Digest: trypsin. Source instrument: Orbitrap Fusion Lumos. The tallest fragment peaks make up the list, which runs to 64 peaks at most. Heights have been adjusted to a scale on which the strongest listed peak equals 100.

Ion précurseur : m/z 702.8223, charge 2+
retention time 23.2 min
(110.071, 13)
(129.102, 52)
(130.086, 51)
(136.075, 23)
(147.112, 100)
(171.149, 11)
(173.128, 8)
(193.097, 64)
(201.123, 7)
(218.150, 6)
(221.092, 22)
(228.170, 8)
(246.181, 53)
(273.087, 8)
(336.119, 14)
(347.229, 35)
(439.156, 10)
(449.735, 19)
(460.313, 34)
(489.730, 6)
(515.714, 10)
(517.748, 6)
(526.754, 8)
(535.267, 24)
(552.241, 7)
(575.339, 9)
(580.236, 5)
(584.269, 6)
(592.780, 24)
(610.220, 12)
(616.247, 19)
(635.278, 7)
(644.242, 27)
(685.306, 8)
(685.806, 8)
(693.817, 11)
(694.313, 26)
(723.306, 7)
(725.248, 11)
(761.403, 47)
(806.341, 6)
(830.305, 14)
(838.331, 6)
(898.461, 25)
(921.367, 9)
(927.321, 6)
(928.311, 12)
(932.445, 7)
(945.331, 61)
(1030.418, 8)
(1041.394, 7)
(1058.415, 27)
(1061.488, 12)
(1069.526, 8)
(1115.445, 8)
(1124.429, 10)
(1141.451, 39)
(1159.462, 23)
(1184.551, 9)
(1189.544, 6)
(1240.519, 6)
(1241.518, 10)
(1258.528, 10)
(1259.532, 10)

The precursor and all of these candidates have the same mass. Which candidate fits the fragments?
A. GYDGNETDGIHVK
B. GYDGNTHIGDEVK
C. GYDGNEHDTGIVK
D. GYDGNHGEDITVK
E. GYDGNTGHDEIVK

It's D: GYDGNHGEDITVK. Totals of matched b and y ions: 13 for A, 15 for B, 13 for C, 21 for D and 13 for E.

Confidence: 99%
Matched peaks:
H immonium 110.071
y1-H2O 129.102
y1-NH3 130.086
Y immonium 136.075
y1 147.112
int. TV-CO 173.128
a2 193.097
int. TV 201.123
b2 221.092
y2-H2O 228.170
y2 246.181
b3 336.119
y3 347.229
int. HGED 439.156
y8++ 449.735
y4 460.313
y10-NH3++ 526.754
y10++ 535.267
y5 575.339
b11++ 580.236
y11-NH3++ 584.269
y11++ 592.780
a6 616.247
b6 644.242
precursor-H2O++ 693.817
precursor-NH3++ 694.313
y7 761.403
b8 830.305
y8 898.461
b9-H2O 927.321
b9-NH3 928.311
b9 945.331
a10 1030.418
b10-NH3 1041.394
b10 1058.415
y10 1069.526
b11-H2O 1141.451
b11 1159.462
y11 1184.551
b12-H2O 1240.519
b12 1258.528
b12 isotope 1259.532